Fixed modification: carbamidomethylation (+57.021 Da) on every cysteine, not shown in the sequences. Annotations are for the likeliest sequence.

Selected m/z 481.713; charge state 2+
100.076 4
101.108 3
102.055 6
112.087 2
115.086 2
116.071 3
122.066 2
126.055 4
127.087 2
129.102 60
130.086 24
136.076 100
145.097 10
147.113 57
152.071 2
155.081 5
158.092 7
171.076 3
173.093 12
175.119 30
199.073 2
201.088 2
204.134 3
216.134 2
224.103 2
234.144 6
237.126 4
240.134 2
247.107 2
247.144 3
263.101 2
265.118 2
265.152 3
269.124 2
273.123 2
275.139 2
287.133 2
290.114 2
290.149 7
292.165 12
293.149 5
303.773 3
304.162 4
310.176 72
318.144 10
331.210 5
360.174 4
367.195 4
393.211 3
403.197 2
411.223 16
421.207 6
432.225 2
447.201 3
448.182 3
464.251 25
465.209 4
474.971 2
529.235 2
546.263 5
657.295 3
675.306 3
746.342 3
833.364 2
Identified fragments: y1 +R = 175.119, y2 +E = 304.162, y3 +Q = 432.225, y4 +N = 546.263, y5 +E = 675.306, y6 +A = 746.342, y1-NH3 = 158.092, y2-NH3 = 287.133, y4-NH3 = 529.235, y5-H2O = 657.295, b2-H2O = 199.073, a1 = 102.055, imm R-NH3 = 112.087
Possible sequences: {"ESAENQER": "high, 90%"}
PTMs: none
Chemical formula: C36H59N13O18
Calculated monoisotopic mass: 961.4101 Da
Matched intensity: 12%
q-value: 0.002
From protein: LD39986p (Rab10, O15971)
Protein positions: 178-185
Taxon: Drosophila melanogaster
Stretches of unproven order: E1-S2

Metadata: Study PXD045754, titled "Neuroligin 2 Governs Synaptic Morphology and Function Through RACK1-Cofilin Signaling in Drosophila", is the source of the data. Taxonomy: Drosophila melanogaster. The sample: extract: affinity pull-down. The proteins underwent trypsin digestion. How were the spectra acquired? On Q Exactive, using HCD.